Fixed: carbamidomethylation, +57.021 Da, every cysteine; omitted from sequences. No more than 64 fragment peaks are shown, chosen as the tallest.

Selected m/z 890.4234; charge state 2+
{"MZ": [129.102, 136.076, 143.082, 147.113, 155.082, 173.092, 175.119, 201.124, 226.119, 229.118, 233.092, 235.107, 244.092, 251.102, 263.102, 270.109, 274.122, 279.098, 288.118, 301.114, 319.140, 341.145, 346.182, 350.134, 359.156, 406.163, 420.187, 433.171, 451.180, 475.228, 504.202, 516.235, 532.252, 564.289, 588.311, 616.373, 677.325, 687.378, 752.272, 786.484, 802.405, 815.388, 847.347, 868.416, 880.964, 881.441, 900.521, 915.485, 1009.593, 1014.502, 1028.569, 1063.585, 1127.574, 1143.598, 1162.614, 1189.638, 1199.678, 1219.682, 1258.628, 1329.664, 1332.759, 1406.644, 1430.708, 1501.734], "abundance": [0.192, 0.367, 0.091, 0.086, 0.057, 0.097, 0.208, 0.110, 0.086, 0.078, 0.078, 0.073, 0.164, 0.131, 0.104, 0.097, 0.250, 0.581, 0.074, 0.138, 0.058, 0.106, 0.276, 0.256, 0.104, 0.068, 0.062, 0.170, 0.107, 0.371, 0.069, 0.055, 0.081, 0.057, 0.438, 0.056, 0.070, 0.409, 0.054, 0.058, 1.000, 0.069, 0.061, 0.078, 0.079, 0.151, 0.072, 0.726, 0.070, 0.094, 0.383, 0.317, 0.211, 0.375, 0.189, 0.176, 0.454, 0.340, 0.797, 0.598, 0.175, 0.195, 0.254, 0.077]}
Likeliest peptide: YDATADDLIDVIEGNR, confident, 99%
PTMs: none
Monoisotopic mass: 1778.8323 Da
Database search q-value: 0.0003
Protein: Developmentally-regulated GTP-binding protein 1 (NEMVEDRAFT_v1g208563, A7S8U7)
Residues: 221-236
Species: Nematostella vectensis
Precursor neutral mass: 1778.832 Da
Residues whose order the peaks leave open: Y1-D2, G14-N15
Peaks accounted for:
136.076,Y immonium
155.082,internal AT-H2O
173.092,internal AT
175.119,y1
201.124,internal DL-CO
229.118,internal DL
251.102,a2
270.109,internal DAT-H2O
279.098,b2
288.118,internal DAT
301.114,internal EGN
346.182,y3
350.134,b3
359.156,internal DATA
433.171,b4-H2O
451.180,b4
475.228,y4
504.202,b5-H2O
588.311,y5
687.378,y6
752.272,b7
802.405,y7
847.347,b8-H2O
915.485,y8
1028.569,y9
1143.598,y10
1258.628,y11
1329.664,y12
1430.708,y13
1501.734,y14

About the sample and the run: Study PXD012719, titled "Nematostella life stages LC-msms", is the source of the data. The material is from Nematostella vectensis. Peptides were produced with trypsin as the protease. Acquired on Q Exactive. Peaks come from MaxQuant's processed lists, in which most multiply charged fragments are given as 1+.